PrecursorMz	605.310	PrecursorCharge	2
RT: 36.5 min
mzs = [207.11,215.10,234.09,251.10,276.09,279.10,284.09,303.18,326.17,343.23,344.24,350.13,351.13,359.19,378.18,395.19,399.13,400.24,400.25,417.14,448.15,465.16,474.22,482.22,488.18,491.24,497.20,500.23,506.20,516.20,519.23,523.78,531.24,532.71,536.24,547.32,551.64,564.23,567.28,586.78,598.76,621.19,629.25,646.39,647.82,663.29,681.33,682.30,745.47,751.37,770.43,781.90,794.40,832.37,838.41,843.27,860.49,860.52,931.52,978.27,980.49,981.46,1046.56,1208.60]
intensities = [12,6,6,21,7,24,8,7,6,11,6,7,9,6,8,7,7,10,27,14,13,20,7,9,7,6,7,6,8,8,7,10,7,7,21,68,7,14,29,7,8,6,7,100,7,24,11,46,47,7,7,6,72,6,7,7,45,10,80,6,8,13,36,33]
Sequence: YDADVVFGPVK, firm
Formula: C57H84N12O17; Intensity explained: 50%; Backbone bonds with an ion: 8 of 10; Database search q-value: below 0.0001; Protein match: Holdfast glycosyl transferase family 2 protein HfsL (hfsL, A0A0H3C8V6); Protein positions: 113-123; Taxon: Caulobacter vibrioides; Observed mass: 1208.605 Da; Order not fixed by the main ion series: P9-K11
Fragment ions: 343.23 (y(3)); 400.25 (y(4)); 547.32 (y(5)); 646.39 (y(6)); 745.47 (y(7)); 860.49 (y(8)); 931.52 (y(9)); 1046.56 (y(10)); 523.78 (y(10)++); 279.10 (b(2)); 465.16 (b(4)); 564.23 (b(5)); 663.29 (b(6)); 251.10 (a(2)); 215.10 (DV internal)

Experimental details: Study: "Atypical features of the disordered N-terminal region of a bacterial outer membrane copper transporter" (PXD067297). Material from Caulobacter vibrioides NA1000 was analysed. Recorded for this sample: strain: NA1000; medium: PYE. The proteins had been digested by trypsin. Instrument: timsTOF Pro.